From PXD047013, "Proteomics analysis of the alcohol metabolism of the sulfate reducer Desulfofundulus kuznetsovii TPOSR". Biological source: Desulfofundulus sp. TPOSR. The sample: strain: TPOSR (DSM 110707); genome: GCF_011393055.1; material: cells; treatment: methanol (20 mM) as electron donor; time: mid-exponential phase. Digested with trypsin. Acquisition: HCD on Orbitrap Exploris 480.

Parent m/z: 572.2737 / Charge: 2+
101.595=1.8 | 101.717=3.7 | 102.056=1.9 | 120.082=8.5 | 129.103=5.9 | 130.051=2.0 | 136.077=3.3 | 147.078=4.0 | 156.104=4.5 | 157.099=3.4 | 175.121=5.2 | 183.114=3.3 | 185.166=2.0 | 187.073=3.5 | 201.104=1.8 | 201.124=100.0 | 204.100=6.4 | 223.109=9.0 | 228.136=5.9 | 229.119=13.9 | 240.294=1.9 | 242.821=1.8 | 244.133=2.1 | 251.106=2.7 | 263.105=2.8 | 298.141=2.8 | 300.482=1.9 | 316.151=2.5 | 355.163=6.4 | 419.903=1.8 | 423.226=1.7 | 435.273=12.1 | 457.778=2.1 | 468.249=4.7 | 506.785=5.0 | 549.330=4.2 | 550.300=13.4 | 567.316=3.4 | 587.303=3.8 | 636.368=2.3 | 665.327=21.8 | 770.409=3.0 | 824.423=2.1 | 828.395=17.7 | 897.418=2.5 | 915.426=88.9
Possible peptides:
1. DISYDDFIR (99%)
Molecular formula: C51H74N12O18 | Calculated monoisotopic mass: 1142.5244 Da | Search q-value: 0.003 | Protein match: Methionine--tRNA ligase (metG, A0A1M6HVC8) | Residues: 86-94 | Measured neutral mass: 1142.533 Da | Residues the ladder does not order: D1-I2, F7-I8
Assigned peaks:
- 120.082: immonium F
- 136.077: immonium Y
- 175.121: y1
- 201.124: a2
- 229.119: b2
- 263.105: int(DF)
- 298.141: b3-H2O
- 316.151: b3
- 435.273: y3
- 550.300: y4
- 665.327: y5
- 828.395: y6
- 897.418: y7-H2O
- 915.426: y7